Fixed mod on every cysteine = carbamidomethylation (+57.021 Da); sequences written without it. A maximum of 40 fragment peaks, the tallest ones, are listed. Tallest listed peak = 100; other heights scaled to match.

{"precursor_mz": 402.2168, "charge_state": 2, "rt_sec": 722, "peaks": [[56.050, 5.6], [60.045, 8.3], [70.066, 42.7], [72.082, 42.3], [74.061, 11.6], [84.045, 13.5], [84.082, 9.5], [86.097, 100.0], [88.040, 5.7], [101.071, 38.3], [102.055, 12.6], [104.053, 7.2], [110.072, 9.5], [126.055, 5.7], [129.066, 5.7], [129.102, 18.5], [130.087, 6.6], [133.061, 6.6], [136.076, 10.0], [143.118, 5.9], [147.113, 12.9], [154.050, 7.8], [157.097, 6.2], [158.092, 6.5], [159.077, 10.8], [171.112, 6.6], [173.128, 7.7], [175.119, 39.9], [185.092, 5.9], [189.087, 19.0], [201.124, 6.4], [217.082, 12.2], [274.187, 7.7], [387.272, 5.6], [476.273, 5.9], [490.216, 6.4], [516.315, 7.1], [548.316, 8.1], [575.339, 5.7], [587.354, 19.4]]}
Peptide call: SEAELVR [very high]
Modifications: none; Molecular formula: C33H58N10O13; Monoisotopic mass: 802.4185 Da; Intensity explained: 51%; Backbone bonds with an ion: 5 of 6; Residues whose order the peaks leave open: S1-E2
Annotation:
60.045,a1
72.082,immonium V
84.045,immonium E-H2O
86.097,immonium L/I
102.055,immonium E
158.092,y1-NH3
175.119,y1
189.087,a2
217.082,b2
274.187,y2
387.272,y3
516.315,y4
587.354,y5

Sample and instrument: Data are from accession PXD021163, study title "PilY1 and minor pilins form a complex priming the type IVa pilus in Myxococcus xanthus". Sample species: Myxococcus xanthus DK 1622. Sample conditions: strain: DK1622 derivative. Enzyme: trypsin. Instrument: Q Exactive.